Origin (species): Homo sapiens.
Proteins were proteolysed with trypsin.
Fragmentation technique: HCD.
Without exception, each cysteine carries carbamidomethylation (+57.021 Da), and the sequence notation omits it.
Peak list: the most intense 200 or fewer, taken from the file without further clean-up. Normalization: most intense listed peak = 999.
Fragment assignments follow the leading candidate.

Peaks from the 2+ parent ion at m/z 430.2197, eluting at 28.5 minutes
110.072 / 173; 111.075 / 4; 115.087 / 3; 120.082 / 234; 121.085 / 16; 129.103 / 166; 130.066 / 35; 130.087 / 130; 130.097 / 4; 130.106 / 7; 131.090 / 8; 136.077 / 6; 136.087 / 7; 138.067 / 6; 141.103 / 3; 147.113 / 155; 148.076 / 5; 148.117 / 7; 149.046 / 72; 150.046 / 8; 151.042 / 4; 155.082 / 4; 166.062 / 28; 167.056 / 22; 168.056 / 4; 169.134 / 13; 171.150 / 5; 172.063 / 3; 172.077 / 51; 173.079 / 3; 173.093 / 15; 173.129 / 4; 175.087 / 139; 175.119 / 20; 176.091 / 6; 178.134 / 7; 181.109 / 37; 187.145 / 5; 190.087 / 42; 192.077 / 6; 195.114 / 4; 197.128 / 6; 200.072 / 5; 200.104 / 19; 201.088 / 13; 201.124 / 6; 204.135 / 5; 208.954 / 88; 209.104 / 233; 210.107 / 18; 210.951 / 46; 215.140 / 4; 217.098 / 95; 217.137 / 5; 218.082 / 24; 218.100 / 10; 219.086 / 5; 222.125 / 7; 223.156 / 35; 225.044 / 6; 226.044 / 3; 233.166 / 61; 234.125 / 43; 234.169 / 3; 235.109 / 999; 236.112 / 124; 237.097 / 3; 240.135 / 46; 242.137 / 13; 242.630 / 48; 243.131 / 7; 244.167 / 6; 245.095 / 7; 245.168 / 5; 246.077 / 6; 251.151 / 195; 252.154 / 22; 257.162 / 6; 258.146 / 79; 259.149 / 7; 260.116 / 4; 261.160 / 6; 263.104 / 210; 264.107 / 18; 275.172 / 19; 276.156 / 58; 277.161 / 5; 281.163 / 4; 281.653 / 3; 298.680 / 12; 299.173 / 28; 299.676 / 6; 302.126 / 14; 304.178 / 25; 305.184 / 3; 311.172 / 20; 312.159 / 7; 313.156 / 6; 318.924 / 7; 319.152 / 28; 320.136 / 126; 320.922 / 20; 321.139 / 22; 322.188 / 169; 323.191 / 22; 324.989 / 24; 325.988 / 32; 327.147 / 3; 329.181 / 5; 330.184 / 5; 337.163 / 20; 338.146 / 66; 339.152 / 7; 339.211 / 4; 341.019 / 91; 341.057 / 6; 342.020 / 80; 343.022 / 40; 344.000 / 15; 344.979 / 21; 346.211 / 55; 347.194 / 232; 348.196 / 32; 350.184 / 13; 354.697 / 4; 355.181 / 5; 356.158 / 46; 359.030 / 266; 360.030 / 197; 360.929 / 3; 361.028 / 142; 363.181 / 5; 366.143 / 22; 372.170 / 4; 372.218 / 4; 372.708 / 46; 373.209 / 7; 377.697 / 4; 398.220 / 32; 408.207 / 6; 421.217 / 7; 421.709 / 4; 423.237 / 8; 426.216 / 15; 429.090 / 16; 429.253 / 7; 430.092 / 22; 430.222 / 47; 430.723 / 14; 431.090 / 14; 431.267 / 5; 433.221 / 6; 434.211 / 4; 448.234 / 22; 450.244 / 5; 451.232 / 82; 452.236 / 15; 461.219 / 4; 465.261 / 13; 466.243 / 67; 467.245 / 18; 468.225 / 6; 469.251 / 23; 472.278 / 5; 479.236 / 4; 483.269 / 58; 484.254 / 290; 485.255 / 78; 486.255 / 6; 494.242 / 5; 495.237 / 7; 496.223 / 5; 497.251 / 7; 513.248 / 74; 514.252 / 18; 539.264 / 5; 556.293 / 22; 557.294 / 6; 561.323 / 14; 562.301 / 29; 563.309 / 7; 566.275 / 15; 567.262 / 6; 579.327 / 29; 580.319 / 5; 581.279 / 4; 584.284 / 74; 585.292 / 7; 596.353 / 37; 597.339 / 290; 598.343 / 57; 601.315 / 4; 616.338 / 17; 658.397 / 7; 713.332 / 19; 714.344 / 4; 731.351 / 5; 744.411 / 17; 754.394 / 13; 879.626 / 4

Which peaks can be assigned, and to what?
a2 at 235.109, y4 at 484.254, y5 at 597.339, Imm-F at 120.082, internal HA at 209.104, y3 at 347.194, b2 at 263.104, internal LH at 251.151, Imm-H at 110.072, internal LHA at 322.188, y1-H2O at 129.103, y1 at 147.113, y1-NH3 at 130.087, a2+i at 236.112, internal LHAQ(deam) at 451.232, y2-H2O at 258.146, a4 at 485.255, b5 at 584.284, b4 at 513.248, y4-H2O at 466.243, internal HAQ(deam) at 338.146, internal FL-CO at 233.166, y2 at 276.156, y5+i at 598.343, y4^2 at 242.630, prec^2 at 430.222, y6^2 at 372.708, internal HA-CO at 181.109, internal LH-CO at 223.156, internal FLH at 398.220, y3+i at 348.196, y5^2 at 299.173, internal LHA+i at 323.191, a5 at 556.293, internal LH+i at 252.154, b6 at 713.332, b4+i at 514.252, b2+i at 264.107, y4-H2O+i at 467.245, internal HA+i at 210.107, y6 at 744.411, Imm-F+i at 121.085, internal AQ(deam)-CO at 173.093, b5-H2O at 566.275, internal LHAQ(deam)+i at 452.236, prec^2+i at 430.723, internal AQ(deam) at 201.088, y1-NH3+i at 131.090, y2-H2O+i at 259.149, y1+i at 148.117, b4-H2O at 495.237, b5+i at 585.292, y4^2+i at 243.131, y6^2+i at 373.209, b2-H2O at 245.095, internal HAQ(deam)+i at 339.152, prec-H2O^2 at 421.217, y5^2+i at 299.676, internal FL at 261.160, a4+i at 486.255, a5+i at 557.294, y2+i at 277.161, y3-H2O at 329.181, Imm-H+i at 111.075, prec-NH3^2 at 421.709, internal FL-CO+i at 234.169

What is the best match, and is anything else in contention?
DFLHAQ(deam)K
Estimated confidence: 0.99

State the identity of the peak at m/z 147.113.
m/z 147.113 is assigned as y1, that is, the last residue (K), charge 1+.

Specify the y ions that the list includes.
y1, y2, y3, y4, y5 and y6.

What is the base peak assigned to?
m/z 235.109, ion a2, the first 2 residues (DF), charge 1+, minus CO.